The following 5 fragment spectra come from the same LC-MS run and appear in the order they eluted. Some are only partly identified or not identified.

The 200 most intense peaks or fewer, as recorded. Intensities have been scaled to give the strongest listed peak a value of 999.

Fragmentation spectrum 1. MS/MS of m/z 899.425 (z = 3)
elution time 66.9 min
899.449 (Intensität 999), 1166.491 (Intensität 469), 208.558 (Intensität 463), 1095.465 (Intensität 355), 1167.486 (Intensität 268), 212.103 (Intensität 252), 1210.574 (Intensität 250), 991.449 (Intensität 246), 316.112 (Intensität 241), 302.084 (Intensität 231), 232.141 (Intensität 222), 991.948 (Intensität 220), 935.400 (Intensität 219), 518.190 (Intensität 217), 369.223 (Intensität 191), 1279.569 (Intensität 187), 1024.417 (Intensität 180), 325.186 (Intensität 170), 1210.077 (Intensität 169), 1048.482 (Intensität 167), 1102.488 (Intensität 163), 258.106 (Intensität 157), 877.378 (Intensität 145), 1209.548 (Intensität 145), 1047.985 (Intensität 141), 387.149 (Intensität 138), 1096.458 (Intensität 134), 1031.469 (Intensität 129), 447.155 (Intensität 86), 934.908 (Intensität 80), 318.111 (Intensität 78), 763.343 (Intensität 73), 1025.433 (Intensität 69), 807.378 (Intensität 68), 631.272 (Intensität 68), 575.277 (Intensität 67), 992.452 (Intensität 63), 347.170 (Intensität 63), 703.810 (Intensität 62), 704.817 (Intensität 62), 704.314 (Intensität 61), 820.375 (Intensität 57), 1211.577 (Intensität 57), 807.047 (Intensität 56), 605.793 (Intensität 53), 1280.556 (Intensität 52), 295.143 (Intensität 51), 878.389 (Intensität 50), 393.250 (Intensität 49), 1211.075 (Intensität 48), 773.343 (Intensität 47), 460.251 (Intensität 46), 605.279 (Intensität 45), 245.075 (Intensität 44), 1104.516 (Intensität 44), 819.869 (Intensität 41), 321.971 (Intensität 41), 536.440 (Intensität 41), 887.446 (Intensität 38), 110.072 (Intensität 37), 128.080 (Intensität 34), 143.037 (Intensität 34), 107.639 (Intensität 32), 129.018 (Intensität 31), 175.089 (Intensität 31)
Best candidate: SSTPNLLLDDGRTDPGNDNDEVPPR at M+2
P(correct): 0.90
Competing matches: n/a
Calculated mass: 2693.2529 Da; Share of listed intensity explained: 33%
Peak annotations: 369.22 y3+, 1209.55 y11+, 605.28 y11++, 819.87 y15++, 877.38 y16++, 934.91 y17++, 991.45 y18++, 1047.99 y19++, 1104.52 y20++, 1210.08 y22++, 807.05 y22+++, 1095.47 y10-NH3+, 258.11 b3-H2O+, 325.19 int PNL, 807.38 y22+++ isotope, 820.38 y15++ isotope, 991.95 y18++ isotope, 992.45 y18++ 2nd isotope, 1048.48 y19++ isotope, 1210.57 y22++ isotope, 1211.08 y22++ 2nd isotope, 1211.58 y22++ 3rd isotope

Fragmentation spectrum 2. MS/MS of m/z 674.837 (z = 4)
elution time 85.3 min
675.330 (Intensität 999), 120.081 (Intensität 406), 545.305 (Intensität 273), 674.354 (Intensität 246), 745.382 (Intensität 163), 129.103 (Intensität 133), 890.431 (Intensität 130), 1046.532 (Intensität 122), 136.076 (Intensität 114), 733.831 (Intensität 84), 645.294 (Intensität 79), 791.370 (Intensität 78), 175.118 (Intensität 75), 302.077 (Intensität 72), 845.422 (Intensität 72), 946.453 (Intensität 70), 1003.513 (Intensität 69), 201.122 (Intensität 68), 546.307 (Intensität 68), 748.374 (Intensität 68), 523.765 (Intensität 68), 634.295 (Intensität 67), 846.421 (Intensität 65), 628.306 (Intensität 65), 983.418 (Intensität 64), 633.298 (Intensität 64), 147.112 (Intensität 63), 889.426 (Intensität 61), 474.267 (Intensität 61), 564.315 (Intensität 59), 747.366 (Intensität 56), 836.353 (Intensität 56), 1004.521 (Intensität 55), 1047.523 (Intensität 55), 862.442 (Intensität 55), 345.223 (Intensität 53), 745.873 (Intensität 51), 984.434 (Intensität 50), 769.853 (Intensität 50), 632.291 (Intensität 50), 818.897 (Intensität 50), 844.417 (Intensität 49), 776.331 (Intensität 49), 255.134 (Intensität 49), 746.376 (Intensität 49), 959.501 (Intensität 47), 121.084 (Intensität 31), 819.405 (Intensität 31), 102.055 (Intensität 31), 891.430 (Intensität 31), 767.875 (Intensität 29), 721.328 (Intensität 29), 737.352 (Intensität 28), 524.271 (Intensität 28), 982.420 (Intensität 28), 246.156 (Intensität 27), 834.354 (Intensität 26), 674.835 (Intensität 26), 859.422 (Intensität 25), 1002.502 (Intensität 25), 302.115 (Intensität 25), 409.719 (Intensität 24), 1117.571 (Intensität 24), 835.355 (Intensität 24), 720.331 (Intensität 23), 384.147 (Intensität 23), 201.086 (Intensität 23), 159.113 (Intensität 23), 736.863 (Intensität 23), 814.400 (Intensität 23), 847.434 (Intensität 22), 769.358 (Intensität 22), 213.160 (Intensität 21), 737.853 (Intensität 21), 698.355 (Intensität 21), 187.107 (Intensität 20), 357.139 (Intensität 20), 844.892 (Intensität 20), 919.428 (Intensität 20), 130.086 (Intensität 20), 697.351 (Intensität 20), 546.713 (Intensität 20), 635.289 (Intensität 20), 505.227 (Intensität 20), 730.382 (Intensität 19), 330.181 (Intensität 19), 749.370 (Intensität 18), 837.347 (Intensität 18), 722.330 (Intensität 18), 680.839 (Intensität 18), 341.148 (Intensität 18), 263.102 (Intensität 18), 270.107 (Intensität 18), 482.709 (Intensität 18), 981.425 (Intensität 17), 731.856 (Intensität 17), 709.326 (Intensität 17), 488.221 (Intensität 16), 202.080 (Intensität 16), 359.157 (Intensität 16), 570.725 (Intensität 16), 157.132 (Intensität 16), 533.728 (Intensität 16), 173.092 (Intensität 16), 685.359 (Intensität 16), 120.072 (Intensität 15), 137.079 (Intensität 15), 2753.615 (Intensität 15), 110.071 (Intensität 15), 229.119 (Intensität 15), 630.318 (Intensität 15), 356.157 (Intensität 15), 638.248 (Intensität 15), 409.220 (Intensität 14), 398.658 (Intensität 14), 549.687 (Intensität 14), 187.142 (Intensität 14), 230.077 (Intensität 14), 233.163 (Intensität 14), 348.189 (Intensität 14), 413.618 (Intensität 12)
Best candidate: DRLNEYVINKDEFISNAEAEVAR at M+1
P(correct): 0.99
Competing matches: n/a
Calculated mass: 2694.3249 Da; Share of listed intensity explained: 34%; Protein's organism: Arabidopsis thaliana
Peak annotations: 175.12 y1+, 246.16 y2+, 345.22 y3+, 474.27 y4+, 545.31 y5+, 745.38 y7+, 859.42 y8+, 946.45 y9+, 628.31 b5+, 791.37 b6+, 890.43 b7+, 1003.51 b8+, 1117.57 b9+, 680.84 b11++, 818.90 b13++, 229.12 y4-NH3++, 736.86 b12-NH3++, 1002.50 b17-H2O++, 862.44 a7+, 330.18 int FIS-H2O, 348.19 int FIS, 505.23 int DEFI, 102.06 E immonium, 120.08 F immonium, 136.08 Y immonium, 121.08 F immonium isotope, 137.08 Y immonium isotope, 546.31 y5+ isotope, 819.41 b13++ isotope, 891.43 b7+ isotope, 1004.52 b8+ isotope

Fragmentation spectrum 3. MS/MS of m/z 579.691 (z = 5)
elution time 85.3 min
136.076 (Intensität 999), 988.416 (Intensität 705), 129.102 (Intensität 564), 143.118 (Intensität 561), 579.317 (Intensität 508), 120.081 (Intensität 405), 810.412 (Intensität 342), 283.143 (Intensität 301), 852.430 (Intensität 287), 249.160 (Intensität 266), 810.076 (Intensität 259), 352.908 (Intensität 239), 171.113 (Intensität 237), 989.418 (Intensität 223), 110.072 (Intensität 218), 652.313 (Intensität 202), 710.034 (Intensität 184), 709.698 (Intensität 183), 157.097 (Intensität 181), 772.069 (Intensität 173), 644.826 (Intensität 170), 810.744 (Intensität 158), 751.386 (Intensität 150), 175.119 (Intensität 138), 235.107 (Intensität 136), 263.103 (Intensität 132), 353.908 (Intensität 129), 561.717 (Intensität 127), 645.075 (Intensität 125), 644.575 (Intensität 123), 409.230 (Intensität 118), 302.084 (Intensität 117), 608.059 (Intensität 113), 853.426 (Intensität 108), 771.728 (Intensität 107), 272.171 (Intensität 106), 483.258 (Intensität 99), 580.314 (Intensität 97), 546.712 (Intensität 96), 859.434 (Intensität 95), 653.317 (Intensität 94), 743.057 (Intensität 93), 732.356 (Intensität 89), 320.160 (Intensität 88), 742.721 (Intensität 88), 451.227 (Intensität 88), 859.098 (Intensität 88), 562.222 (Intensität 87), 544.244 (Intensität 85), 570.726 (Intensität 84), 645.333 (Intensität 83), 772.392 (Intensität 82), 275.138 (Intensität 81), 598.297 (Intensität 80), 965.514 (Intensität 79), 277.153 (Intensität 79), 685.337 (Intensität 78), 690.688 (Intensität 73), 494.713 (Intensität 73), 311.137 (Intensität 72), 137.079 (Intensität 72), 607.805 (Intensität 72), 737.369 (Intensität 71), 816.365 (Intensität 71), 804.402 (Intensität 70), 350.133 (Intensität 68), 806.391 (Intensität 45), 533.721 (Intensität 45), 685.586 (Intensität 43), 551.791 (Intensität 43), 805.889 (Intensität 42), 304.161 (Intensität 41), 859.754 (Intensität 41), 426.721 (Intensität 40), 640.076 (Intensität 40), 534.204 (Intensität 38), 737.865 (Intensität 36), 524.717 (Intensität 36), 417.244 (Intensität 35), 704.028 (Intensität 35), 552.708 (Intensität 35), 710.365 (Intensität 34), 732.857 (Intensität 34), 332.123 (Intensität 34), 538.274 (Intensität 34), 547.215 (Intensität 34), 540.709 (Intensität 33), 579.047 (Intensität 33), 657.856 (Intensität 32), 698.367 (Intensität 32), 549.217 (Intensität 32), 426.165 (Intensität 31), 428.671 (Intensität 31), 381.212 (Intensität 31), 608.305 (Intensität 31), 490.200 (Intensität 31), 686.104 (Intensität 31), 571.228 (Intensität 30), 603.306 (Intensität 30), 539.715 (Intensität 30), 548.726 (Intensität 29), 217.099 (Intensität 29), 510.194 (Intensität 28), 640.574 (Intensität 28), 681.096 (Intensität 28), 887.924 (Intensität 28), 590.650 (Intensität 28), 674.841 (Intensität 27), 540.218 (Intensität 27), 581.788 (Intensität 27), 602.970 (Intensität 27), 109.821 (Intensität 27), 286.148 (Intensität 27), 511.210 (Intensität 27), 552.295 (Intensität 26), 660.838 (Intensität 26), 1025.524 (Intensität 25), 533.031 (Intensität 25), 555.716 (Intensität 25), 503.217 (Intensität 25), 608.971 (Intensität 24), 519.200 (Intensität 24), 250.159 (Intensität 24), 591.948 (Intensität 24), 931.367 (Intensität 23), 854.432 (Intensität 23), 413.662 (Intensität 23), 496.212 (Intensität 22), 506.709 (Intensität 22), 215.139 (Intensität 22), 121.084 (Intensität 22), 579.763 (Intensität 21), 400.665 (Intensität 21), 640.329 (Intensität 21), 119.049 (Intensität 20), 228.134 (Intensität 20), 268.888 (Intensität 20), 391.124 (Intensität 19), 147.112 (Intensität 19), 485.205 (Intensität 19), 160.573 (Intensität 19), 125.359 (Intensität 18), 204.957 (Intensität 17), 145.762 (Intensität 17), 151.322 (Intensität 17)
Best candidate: [Carbamyl]-LYFDSVGHYSRPDVLHLTVNEHPR
P(correct): 0.80
Competing matches: another sequence or form, 0.20
Peak annotations: 175.12 y1+, 272.17 y2+, 409.23 y3+, 538.27 y4+, 652.31 y5+, 751.39 y6+, 852.43 y7+, 426.72 y7++, 965.51 y8+, 483.26 y8++, 551.79 y9++, 590.65 y15+++, 690.69 y17+++, 709.70 y18+++, 742.72 y19+++, 771.73 y20+++, 810.08 y21+++, 859.10 y22+++, 157.10 b1+, 320.16 b2+, 598.30 b15+++, 887.92 b15-H2O++, 129.10 a1+, 215.14 int LT, 235.11 int FD-CO, 263.10 int FD, 283.14 int YF-CO, 311.14 int YF, 332.12 int FDS-H2O, 350.13 int FDS, 426.17 int YFD, 110.07 H immonium, 120.08 F immonium, 136.08 Y immonium, 121.08 F immonium isotope, 137.08 Y immonium isotope, 552.30 y9++ isotope, 653.32 y5+ isotope, 710.03 y18+++ isotope, 710.37 y18+++ 2nd isotope, 743.06 y19+++ isotope, 772.07 y20+++ isotope, 810.41 y21+++ isotope, 810.74 y21+++ 2nd isotope, 853.43 y7+ isotope, 854.43 y7+ 2nd isotope, 859.43 y22+++ isotope

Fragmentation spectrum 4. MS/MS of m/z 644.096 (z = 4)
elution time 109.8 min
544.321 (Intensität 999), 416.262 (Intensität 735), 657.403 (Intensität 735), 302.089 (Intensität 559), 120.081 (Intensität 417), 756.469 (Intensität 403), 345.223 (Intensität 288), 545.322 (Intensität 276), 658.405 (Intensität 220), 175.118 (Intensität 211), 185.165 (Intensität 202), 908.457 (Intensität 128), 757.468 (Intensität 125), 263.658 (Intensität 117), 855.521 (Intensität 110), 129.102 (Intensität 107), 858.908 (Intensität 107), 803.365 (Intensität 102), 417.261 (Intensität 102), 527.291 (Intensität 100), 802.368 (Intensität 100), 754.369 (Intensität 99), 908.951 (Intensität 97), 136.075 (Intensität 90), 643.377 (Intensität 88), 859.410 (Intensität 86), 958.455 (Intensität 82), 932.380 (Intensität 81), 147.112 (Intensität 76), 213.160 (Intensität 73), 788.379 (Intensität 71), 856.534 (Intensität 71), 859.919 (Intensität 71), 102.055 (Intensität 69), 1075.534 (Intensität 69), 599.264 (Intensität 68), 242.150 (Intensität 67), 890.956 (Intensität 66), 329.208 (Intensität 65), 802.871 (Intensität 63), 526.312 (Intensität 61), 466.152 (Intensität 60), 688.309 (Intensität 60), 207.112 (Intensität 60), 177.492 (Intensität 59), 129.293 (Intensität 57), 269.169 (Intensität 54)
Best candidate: ESDEKVDEKLDESVIVVIQAAVR at M+2
P(correct): 0.90
Competing matches: n/a
Calculated mass: 2570.3439 Da; Share of listed intensity explained: 67%
Peak annotations: 175.12 y1+, 345.22 y3+, 416.26 y4+, 544.32 y5+, 657.40 y6+, 329.21 y6++, 756.47 y7+, 688.31 b6+, 932.38 b8+, 802.37 b14++, 858.91 b15++, 527.29 y5-NH3+, 102.06 a1+, 185.17 int VI-CO, 213.16 int VI, 242.15 int IQ, 417.26 y4+ isotope, 545.32 y5+ isotope, 658.41 y6+ isotope, 757.47 y7+ isotope, 802.87 b14++ isotope, 803.37 b14++ 2nd isotope, 859.41 b15++ isotope, 859.92 b15++ 2nd isotope

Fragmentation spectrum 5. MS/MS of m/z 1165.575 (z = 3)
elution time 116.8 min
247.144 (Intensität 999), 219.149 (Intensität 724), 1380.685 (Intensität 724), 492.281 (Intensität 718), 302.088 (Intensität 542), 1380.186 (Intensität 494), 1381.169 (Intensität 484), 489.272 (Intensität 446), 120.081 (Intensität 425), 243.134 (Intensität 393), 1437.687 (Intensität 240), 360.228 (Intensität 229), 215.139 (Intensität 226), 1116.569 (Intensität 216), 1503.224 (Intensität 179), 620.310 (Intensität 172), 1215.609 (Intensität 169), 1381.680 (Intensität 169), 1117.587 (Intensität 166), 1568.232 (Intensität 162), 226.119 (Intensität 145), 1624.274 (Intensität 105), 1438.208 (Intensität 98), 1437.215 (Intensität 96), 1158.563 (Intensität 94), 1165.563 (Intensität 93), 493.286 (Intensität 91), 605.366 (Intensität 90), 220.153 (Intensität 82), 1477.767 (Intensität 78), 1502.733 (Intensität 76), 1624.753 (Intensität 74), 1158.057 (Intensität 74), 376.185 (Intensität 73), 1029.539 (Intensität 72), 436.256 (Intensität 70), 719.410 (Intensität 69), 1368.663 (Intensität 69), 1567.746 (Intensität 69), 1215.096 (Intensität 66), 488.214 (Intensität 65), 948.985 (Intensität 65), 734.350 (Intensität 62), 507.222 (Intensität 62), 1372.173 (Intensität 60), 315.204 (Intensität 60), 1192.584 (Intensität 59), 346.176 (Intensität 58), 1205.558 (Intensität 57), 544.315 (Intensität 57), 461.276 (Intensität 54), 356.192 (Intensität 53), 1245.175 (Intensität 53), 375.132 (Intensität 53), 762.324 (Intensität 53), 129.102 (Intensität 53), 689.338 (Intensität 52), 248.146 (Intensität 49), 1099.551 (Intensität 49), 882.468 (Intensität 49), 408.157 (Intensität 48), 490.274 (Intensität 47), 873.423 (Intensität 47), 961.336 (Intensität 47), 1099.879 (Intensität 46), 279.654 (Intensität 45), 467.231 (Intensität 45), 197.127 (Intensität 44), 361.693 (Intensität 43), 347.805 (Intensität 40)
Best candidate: FVIEMNPSFISDDTPNKDINVSFYNLPFTK at M+2
P(correct): 0.65
Competing matches: FVIEMN[Deamidated]PSFISDDTPNKDINVSFYNLPFTK at M+1, 0.20; another sequence or form, 0.15
The 1 Da shift has two readings: isotope or deamidation.
Peak annotations for the first candidate: 492.28 y4+, 605.37 y5+, 719.41 y6+, 882.47 y7+, 1029.54 y8+, 1116.57 y9+, 948.99 y16++, 1158.06 y20++, 1380.19 y24++, 1437.22 y25++, 1502.73 y26++, 247.14 b2+, 360.23 b3+, 489.27 b4+, 620.31 b5+, 734.35 b6+, 129.10 y1-H2O+, 1099.55 y9-NH3+, 219.15 a2+, 461.28 a4+, 215.14 int IE-CO, 243.13 int IE, 346.18 int PFT, 375.13 int EMN, 488.21 int IEMN, 120.08 F immonium, 220.15 a2+ isotope, 248.15 b2+ isotope, 490.27 b4+ isotope, 493.29 y4+ isotope, 1158.56 y20++ isotope, 1380.69 y24++ isotope, 1503.22 y26++ isotope

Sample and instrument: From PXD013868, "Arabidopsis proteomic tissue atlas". The biological source of the sample is Arabidopsis thaliana. Sample conditions: strain: Columbia-0; genotype: wild type. The digestion used trypsin. Data were collected with HCD fragmentation on Q Exactive HF.